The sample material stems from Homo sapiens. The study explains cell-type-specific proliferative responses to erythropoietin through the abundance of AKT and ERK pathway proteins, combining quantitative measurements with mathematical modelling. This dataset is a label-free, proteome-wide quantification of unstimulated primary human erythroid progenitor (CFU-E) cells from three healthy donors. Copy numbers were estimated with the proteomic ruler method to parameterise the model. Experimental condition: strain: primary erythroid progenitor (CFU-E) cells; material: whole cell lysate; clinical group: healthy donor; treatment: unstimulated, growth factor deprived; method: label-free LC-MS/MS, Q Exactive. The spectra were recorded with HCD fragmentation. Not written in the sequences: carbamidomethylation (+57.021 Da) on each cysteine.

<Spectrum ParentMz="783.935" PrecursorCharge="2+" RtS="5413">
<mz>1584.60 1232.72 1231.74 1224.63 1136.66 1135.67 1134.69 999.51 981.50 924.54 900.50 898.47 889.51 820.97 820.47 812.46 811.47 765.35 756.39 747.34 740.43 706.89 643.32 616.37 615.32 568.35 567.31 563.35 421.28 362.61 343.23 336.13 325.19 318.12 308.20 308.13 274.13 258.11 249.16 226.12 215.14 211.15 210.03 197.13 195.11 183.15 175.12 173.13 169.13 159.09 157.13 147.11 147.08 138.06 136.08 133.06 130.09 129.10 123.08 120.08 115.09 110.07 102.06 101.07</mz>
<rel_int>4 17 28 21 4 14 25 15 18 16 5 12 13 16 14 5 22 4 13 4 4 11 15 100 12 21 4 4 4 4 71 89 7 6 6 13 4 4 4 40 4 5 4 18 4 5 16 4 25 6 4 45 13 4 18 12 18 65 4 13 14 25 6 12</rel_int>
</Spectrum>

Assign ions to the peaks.
101.07 Imm-Q, 110.07 Imm-H, 129.10 y1-H2O, 130.09 y1-NH3, 147.11 y1, 169.13 int(PV-CO), 183.15 int(PI-CO), 195.11 int(PP), 197.13 int(PV), 211.15 int(PI), 226.12 int(PQ), 308.13 a3, 308.20 int(PPI), 318.12 b3-H2O, 325.19 int(QPV), 336.13 b3, 343.23 y3, 421.28 int(PPII), 563.35 int(PPIIAA), 568.35 y5, 615.32 a6, 616.37 y12++, 643.32 b6, 740.43 y7, 756.39 b7, 811.47 y8, 898.47 b9, 924.54 y9, 981.50 b10-H2O, 999.51 b10, 1134.69 y11, 1224.63 b12, 1231.74 y12

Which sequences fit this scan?
[Gln->pyro-Glu]-QSHPPIIAATPQPVK, 99%

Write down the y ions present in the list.
y1, y3, y5, y7, y8, y9, y11 and y12.